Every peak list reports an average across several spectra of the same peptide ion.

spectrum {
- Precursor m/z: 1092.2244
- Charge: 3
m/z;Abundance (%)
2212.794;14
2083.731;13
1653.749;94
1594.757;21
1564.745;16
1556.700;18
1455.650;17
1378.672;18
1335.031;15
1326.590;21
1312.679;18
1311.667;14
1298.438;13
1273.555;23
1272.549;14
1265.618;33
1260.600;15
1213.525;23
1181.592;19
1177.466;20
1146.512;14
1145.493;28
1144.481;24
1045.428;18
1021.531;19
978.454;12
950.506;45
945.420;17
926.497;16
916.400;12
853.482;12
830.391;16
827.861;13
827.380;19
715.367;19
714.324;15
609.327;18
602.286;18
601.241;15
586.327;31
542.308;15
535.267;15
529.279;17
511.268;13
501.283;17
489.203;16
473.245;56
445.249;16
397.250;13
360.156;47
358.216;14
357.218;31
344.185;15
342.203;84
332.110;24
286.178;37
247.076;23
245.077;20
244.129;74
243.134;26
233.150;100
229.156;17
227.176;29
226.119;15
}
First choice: IMLNQVNIDGTIVIGEGEIDEAPMLYIGEK, probability 0.90
Bond coverage: 10 of 29
Species: Escherichia coli
Order taken from the database: I1-L3, N4-I8, D9-I12, V13-E16, G17-E18, D20-E21, M24-L25, Y26-K30
Fragment ions:
mz,ion
358.216,b3
511.268,y9^2
609.327,y5
853.482,y7
926.497,b8
950.506,y8
1021.531,y9
1181.592,b11-18
1265.618,y11
1312.679,b12
1378.672,y12
1564.745,y14

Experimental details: Sample organism: Escherichia coli. Fragmentation was done with HCD.